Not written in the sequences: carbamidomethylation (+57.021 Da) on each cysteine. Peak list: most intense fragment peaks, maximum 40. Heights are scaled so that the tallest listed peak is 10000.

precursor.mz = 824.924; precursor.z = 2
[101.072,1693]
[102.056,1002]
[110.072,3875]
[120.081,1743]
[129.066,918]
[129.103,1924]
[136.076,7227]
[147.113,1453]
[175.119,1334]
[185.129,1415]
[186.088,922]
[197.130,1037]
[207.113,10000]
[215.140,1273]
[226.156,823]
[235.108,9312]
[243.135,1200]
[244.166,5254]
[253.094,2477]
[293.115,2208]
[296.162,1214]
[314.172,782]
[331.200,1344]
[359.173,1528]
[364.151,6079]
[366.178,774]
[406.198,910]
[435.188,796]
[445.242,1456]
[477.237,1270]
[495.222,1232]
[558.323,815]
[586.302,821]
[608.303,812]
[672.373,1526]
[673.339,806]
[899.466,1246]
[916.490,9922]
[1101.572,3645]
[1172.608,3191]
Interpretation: AYELAGQPFNLNSPK, 0.99
Modified residues: none | Chemical formula: C75H113N19O23 | Monoisotopic mass: 1647.8257 Da | Backbone bonds with an ion: 11 of 14 | Protein match: DNA polymerase I (polA, A0ABR4REW5) | Species: Bordetella bronchiseptica
Fragment matches:
[101.072,1693] [imm Q]
[102.056,1002] [imm E]
[110.072,3875] [?]
[120.081,1743] [imm F]
[129.066,918] [internal AG]
[129.103,1924] [y1-H2O]
[136.076,7227] [imm Y]
[147.113,1453] [y1]
[175.119,1334] [?]
[185.129,1415] [internal LA]
[186.088,922] [internal GQ]
[197.130,1037] [?]
[207.113,10000] [a2]
[215.140,1273] [internal EL-CO]
[226.156,823] [y2-H2O]
[235.108,9312] [b2]
[243.135,1200] [internal EL]
[244.166,5254] [y2]
[253.094,2477] [?]
[293.115,2208] [internal YE]
[296.162,1214] [?]
[314.172,782] [y3-NH3]
[331.200,1344] [y3]
[359.173,1528] [internal PFN]
[364.151,6079] [b3]
[366.178,774] [?]
[406.198,910] [internal YEL]
[435.188,796] [?]
[445.242,1456] [y4]
[477.237,1270] [b4]
[495.222,1232] [?]
[558.323,815] [y5]
[586.302,821] [internal PFNLN]
[608.303,812] [?]
[672.373,1526] [y6]
[673.339,806] [?]
[899.466,1246] [y8-NH3]
[916.490,9922] [y8]
[1101.572,3645] [y10]
[1172.608,3191] [y11]

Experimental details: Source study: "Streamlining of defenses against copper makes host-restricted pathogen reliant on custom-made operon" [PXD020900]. Sample species: Bordetella bronchiseptica. Sample details: material: cells; medium: Stainer-Scholte medium. Digested with trypsin. The mass spectrometer used for acquisition was Q Exactive.